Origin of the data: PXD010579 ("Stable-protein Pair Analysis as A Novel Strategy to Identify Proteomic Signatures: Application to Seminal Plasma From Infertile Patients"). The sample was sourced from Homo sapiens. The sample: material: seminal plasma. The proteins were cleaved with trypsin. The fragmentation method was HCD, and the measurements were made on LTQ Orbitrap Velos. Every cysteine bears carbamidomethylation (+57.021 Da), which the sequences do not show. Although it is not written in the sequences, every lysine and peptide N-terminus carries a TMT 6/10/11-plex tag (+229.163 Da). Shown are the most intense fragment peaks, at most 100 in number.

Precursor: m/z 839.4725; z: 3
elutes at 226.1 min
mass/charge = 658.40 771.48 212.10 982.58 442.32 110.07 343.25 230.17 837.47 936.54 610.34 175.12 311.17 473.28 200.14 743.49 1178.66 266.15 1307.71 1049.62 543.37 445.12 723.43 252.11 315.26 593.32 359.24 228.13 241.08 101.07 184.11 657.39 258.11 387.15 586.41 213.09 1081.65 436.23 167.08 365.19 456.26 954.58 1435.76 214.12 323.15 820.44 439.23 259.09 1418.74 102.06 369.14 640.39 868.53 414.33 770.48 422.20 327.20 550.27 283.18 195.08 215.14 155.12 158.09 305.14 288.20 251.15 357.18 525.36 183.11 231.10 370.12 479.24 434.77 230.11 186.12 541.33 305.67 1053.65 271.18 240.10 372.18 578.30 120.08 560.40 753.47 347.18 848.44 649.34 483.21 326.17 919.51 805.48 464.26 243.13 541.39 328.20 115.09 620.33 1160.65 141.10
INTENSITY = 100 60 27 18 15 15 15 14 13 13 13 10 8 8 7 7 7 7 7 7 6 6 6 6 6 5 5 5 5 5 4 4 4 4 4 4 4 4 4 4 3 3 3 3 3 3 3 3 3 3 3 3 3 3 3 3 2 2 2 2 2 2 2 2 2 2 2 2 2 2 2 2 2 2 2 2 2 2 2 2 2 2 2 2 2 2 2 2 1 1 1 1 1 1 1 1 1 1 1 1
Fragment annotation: 175.12 [y1], 288.20 [y2], 359.24 [y3], 473.28 [y4], 610.34 [y5], 305.67 [y5^2+], 723.43 [y6], 837.47 [y7], 936.54 [y8], 1049.62 [y9], 1178.66 [y10], 1307.71 [y11], 1435.76 [y12], 343.25 [b1], 442.32 [b2], 543.37 [b3], 658.40 [b4], 771.48 [b5], 868.53 [b6], 982.58 [b7], 1081.65 [b8], 158.09 [y1-NH3], 271.18 [y2-NH3], 456.26 [y4-NH3], 593.32 [y5-NH3], 820.44 [y7-NH3], 919.51 [y8-NH3], 1160.65 [y10-H2O], 1418.74 [y12-NH3], 525.36 [b3-H2O], 640.39 [b4-H2O], 753.47 [b5-H2O], 315.26 [a1], 414.33 [a2], 743.49 [a5], 954.58 [a7], 1053.65 [a8], 184.11 [int PN-CO], 186.12 [int NV-CO], 200.14 [int VQ-CO], 212.10 [int PN], 214.12 [int NV], 215.14 [int EI-CO], 228.13 [int VQ], 230.11 [int QE-CO], 231.10 [int EE-CO], 240.10 [int QE-H2O], 241.08 [int EE-H2O], 243.13 [int EI], 251.15 [int IH], 252.11 [int HN], 258.11 [int QE], 259.09 [int EE], 311.17 [int PNV], 323.15 [int HNA], 326.17 [int DLP], 327.20 [int IVN], 357.18 [int VQE], 365.19 [int NIH], 369.14 [int QEE-H2O], 372.18 [int EEI], 387.15 [int QEE], 436.23 [int IHNA], 439.23 [int PNVQ], 464.26 [int VNIH], 479.24 [int NIHN], 101.07 [immonium Q], 102.06 [immonium E], 110.07 [immonium H], 230.17 [intact tag]
First choice: LVTDLPNVQEEIVNIHNALR [99%]
PTMs: only the fixed ones; Chemical formula: C108[13C]4H187N30[15N]O34; Calculated monoisotopic mass: 2515.3961 Da; Intensity explained: 88%; Bond coverage: 19 of 19; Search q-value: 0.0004; Protein's organism: Homo sapiens; Observed mass: 2515.396 Da; Residues whose order the peaks leave open: none